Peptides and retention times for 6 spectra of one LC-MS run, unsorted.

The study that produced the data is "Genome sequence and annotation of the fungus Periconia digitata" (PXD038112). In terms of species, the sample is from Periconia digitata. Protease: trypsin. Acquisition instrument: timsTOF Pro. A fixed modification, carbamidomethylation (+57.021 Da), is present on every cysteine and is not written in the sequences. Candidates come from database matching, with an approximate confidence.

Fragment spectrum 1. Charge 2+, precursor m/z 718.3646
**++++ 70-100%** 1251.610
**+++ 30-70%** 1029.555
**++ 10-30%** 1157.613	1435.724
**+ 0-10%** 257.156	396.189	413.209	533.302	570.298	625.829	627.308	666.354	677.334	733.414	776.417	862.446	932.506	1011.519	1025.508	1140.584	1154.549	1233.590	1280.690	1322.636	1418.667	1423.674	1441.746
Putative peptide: LAPEYEEAATTLK
Estimated confidence: very high
Other possibilities: none
Peaks accounted for:
862.446 y8
1025.508 y9
1154.549 y10
1233.590 y11-H2O
1251.610 y11
1322.636 y12
1435.724 precursor
Recorded at 23.9 min

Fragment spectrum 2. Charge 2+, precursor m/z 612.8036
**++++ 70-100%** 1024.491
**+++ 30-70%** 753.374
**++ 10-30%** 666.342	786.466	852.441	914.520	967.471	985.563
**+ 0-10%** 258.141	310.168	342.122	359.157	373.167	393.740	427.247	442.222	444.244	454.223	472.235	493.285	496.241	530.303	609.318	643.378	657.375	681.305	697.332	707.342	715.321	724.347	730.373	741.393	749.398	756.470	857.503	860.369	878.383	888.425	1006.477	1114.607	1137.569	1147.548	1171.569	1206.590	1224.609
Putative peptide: SIGDVSGLGEYK
Estimated confidence: very high
Other possibilities: none
Peaks accounted for:
258.141 b3
359.157 internal GDVS
373.167 b4
444.244 a5
454.223 b5-H2O
472.235 b5
496.241 y4
609.318 y5
666.342 y6
753.374 y7
852.441 y8
967.471 y9
1006.477 y10-H2O
1024.491 y10
1137.569 y11
1224.609 precursor
Recorded at 24.8 min

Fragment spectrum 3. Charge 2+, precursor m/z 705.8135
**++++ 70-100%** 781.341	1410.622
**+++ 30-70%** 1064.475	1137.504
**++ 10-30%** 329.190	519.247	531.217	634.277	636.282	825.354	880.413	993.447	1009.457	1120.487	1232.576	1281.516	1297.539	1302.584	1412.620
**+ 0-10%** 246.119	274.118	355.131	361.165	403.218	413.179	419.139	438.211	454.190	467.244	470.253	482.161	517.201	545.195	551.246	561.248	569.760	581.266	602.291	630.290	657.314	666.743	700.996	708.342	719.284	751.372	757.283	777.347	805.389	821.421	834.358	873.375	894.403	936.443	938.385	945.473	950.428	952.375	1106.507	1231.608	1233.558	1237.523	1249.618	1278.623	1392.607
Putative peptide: LCQEVFDGTGER
Estimated confidence: very high
Other possibilities: none
Peaks accounted for:
274.118 b2
517.201 internal CQEV
519.247 y5
531.217 b4
602.291 a5
630.290 b5
634.277 y6
777.347 b6
781.341 y7
880.413 y8
1009.457 y9
1120.487 y10-NH3
1137.504 y10
1297.539 y11
1410.622 precursor
Recorded at 19.0 min

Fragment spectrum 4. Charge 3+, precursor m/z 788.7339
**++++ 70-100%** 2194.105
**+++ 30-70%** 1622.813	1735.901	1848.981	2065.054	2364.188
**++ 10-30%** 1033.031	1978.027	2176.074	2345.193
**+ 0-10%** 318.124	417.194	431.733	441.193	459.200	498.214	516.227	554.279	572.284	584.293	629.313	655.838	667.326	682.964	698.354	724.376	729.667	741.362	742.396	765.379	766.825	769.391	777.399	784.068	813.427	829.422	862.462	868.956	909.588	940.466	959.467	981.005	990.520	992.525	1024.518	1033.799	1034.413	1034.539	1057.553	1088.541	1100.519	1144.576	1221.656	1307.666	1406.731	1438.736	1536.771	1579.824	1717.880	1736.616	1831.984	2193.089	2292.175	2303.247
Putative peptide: AVESELLSEVSETKPAAETFVK
Estimated confidence: very high
Other possibilities: none
Peaks accounted for:
417.194 internal VSET
431.733 y8^2
498.214 b5-H2O
516.227 b5
629.313 b6
724.376 b7-H2O
742.396 b7
829.422 b8
862.462 y8
940.466 b9-H2O
981.005 y18-NH3^2
1024.518 y19-NH3^2
1033.031 y19^2
1057.553 b10
1088.541 y20-H2O^2
1144.576 b11
1307.666 y12
1406.731 y13
1622.813 y15
1717.880 y16-H2O
1735.901 y16
1831.984 y17-NH3
1848.981 y17
1978.027 y18
2065.054 y19
2176.074 y20-H2O
2194.105 y20
Recorded at 32.6 min

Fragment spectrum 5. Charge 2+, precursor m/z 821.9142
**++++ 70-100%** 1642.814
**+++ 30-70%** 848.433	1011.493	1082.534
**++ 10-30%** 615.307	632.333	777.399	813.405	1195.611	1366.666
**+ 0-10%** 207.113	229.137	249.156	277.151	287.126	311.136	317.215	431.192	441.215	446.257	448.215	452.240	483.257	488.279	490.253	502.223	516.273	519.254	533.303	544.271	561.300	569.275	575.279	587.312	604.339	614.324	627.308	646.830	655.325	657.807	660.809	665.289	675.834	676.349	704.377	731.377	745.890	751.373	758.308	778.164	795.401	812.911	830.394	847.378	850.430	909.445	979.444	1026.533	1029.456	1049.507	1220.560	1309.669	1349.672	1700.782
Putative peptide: YIGNLAYATTEGELK
Estimated confidence: very high
Other possibilities: none
Peaks accounted for:
249.156 a2
277.151 b2
431.192 b4-NH3
446.257 y4
448.215 b4
533.303 a5
544.271 b5-NH3
561.300 b5
604.339 a6
614.324 b6-H2O
615.307 b6-NH3
632.333 b6
646.830 y12-NH3^2
655.325 y12^2
676.349 y6
731.377 y14-H2O^2
777.399 y7
795.401 b7
812.911 precursor-H2O^2
813.405 precursor-NH3^2
848.433 y8
1011.493 y9
1082.534 y10
1195.611 y11
1309.669 y12
1349.672 y13-NH3
1366.666 y13
1642.814 precursor
Recorded at 29.0 min

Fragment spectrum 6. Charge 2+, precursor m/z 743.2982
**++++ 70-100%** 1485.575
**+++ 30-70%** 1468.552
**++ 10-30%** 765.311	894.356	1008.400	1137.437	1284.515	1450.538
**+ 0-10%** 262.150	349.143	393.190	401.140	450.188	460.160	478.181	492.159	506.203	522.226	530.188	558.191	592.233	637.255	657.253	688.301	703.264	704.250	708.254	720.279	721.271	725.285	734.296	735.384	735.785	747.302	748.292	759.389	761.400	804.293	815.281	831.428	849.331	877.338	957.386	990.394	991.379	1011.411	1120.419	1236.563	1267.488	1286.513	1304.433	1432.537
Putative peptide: SNFENEQDEMSR
Estimated confidence: very high
Other possibilities: none
Peaks accounted for:
262.150 y2
349.143 b3
393.190 y3
478.181 b4
522.226 y4
592.233 b5
637.255 y5
703.264 b6-H2O
704.250 b6-NH3
721.271 b6
734.296 precursor-H2O^2
747.302 y6-H2O
748.292 y6-NH3
765.311 y6
849.331 b7
877.338 y7-NH3
894.356 y7
990.394 y8-H2O
991.379 y8-NH3
1008.400 y8
1120.419 y9-NH3
1137.437 y9
1267.488 y10-NH3
1284.515 y10
1485.575 precursor
Recorded at 12.9 min